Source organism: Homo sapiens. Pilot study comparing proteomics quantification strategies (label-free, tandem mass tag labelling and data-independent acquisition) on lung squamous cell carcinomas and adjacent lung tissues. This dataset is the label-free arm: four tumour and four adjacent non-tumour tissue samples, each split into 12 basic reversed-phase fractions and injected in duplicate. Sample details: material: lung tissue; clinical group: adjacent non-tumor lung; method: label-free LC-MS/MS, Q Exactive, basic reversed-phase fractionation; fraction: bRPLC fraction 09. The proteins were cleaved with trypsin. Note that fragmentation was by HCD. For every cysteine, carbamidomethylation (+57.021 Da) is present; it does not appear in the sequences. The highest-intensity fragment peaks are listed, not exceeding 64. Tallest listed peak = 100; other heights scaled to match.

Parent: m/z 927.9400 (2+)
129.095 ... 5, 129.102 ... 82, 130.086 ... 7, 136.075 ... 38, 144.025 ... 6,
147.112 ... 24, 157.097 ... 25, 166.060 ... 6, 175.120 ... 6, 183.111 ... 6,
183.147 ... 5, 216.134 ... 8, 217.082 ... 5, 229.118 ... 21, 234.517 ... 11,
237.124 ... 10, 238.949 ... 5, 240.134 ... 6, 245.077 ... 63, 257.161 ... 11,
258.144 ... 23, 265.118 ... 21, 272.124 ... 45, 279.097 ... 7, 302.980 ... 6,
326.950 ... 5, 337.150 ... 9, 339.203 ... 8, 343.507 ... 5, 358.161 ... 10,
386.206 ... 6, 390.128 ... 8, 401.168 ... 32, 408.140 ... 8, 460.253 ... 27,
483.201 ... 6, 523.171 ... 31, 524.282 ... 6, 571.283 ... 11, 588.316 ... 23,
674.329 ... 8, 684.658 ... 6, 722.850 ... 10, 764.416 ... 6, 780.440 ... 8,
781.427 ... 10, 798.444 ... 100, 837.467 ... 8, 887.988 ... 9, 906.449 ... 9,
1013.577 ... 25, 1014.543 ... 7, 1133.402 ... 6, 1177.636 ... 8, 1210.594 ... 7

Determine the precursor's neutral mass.
1853.865 Da, i.e. (m/z − 1.00728) × 2.

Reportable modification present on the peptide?
Yes, it is modified: carbamylation on the N-terminus.

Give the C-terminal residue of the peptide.
K, that is, lysine.

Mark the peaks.
y1 +K 147.112 | y4 +GQQ 460.253 | y5 +Q 588.316 | y7 +PI 798.444 | y9 +SK 1013.577 | b1 +(+43.01)-I 157.097 | b2 +D 272.124 | b3 +E 401.168 | y1-NH3 130.086 | y2-H2O 257.161 | y2-NH3 258.144 | y3-NH3 386.206 | y5-NH3 571.283 | y7-NH3 781.427 | a1 129.102 | internal SK 216.134 | internal DE-CO 217.082 | internal DE 245.077 | internal YD 279.097 | internal PIQ 339.203 | internal DEY-H2O 390.128 | internal DEY 408.140 | internal DEYD 523.171 | internal PIQGQ 524.282 | imm(Y) 136.075

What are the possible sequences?
(+43.01)-IDEYDYSKPIQGQQK [90%]

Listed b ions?
b1, b2 and b3.

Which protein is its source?
Succinate dehydrogenase [ubiquinone] flavoprotein subunit, mitochondrial (SDHA, P31040), residues 601 to 615.